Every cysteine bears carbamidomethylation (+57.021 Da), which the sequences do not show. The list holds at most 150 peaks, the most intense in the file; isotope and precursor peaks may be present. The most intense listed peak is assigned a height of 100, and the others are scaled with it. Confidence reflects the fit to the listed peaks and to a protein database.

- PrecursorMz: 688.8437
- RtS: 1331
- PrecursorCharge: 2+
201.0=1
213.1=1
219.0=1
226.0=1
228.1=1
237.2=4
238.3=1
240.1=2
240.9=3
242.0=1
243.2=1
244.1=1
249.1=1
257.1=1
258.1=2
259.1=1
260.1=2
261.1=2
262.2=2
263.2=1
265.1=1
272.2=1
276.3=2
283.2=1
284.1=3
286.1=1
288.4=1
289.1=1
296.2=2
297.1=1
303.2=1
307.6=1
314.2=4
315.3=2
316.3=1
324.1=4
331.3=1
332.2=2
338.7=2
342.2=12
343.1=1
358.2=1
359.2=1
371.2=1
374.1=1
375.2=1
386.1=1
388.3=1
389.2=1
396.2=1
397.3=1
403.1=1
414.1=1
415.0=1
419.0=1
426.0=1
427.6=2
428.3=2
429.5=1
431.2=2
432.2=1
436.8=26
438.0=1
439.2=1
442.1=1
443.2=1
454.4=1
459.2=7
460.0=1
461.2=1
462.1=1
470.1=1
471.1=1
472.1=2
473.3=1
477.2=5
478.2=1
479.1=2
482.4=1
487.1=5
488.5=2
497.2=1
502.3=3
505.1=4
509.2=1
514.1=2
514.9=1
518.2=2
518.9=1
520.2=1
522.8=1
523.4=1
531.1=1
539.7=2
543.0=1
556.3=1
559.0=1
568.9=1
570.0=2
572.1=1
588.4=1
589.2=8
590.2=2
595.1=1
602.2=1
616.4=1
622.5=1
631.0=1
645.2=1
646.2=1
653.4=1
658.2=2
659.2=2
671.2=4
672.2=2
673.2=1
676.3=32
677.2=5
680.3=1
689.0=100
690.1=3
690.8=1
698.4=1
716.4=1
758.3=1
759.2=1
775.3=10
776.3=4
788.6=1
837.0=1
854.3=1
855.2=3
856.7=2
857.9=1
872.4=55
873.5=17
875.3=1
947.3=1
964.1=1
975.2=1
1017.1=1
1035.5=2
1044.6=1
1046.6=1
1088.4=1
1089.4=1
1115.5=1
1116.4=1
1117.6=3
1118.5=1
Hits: {"[Gln->pyro-Glu]-QETYPVSSAQKR": "high"}
Explained intensity: 43%; Stretches of unproven order: Q1-E2, K11-R12
Labelled peaks:
240.9  b2
286.1  y2-17
303.2  y2
324.1  b3-18
342.2  b3
414.1  y3-17
431.2  y3
436.8  y8^2
477.2  a4
487.1  b4-18
502.3  y4
505.1  b4
589.2  y5
590.2  y5 iso1
602.2  b5
676.3  y6
677.2  y6 iso1
758.3  y7-17
775.3  y7
776.3  y7 iso1
872.4  y8
873.5  y8 iso1
875.3  b8
1035.5  y9

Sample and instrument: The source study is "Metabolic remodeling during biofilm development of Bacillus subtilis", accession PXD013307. Biological source: Bacillus subtilis subsp. subtilis NCIB 3610 = ATCC 6051 = DSM 10. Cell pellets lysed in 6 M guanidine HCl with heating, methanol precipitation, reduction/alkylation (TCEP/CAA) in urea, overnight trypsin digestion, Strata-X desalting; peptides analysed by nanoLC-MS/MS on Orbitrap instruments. Conditions of this sample: strain: NCIB 3610; material: pellicle biofilm cells; time: 28 h. Digestion of the proteins employed trypsin. Dissociation method: HCD. Fragment masses are of low resolution, good to about 0.5 m/z.